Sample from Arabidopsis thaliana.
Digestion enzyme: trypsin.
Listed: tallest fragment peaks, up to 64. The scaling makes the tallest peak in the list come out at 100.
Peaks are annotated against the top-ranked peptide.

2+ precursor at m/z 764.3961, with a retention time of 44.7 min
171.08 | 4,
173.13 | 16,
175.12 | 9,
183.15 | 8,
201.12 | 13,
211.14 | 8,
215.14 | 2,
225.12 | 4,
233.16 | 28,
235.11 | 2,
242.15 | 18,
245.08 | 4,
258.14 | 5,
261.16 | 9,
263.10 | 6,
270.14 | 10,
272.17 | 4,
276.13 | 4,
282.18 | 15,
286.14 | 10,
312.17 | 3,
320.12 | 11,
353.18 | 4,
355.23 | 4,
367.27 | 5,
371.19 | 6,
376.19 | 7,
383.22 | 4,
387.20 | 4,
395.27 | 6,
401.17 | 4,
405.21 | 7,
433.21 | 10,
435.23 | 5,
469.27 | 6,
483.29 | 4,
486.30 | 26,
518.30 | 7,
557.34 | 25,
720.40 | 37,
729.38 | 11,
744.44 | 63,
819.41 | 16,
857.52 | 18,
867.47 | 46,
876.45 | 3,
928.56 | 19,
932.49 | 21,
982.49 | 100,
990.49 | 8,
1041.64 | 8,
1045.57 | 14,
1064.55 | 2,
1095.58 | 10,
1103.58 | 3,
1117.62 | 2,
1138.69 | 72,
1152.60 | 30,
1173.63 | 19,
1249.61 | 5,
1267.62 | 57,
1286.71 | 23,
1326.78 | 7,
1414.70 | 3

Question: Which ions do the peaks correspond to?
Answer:
- 175.12: y(1)
- 486.30: y(4)
- 557.34: y(5)
- 720.40: y(6)
- 867.47: y(7)
- 982.49: y(8)
- 1095.58: y(9)
- 1152.60: y(10)
- 1267.62: y(11)
- 1414.70: y(12)
- 261.16: b(2)
- 376.19: b(3)
- 433.21: b(4)
- 469.27: y(4)-NH3
- 1249.61: y(11)-H2O
- 233.16: a(2)
- 405.21: a(4)
- 183.15: int. PI-CO
- 211.14: int. PI
- 215.14: int. IT
- 235.11: int. YA
- 263.10: int. FD
- 282.18: int. API
- 286.14: int. DGI
- 320.12: int. FDG
- 383.22: int. APIT
- 401.17: int. DGID

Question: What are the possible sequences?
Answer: LFDGIDFYAPITR
Match confidence: 99%

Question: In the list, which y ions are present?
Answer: y1, y4, y5, y6, y7, y8, y9, y10, y11 and y12.